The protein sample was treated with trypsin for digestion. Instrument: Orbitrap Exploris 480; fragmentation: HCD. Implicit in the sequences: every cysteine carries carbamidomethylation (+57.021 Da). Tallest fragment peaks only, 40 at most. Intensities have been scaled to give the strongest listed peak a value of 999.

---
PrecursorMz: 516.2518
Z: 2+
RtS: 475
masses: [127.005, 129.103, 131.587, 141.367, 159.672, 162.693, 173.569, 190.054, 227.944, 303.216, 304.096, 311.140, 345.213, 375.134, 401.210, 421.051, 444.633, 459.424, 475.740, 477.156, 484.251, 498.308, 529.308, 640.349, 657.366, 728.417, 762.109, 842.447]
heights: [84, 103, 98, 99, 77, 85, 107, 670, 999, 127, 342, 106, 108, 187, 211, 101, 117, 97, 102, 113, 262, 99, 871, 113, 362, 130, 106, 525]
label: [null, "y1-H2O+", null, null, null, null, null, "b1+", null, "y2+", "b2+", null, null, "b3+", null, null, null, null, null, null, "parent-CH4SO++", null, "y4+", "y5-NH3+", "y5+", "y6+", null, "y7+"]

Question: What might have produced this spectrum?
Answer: [Acetyl]-M[Oxidation]NAQPERK - 99%

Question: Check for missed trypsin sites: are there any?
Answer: 1: after R7.

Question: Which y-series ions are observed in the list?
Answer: y2, y4, y5, y6 and y7.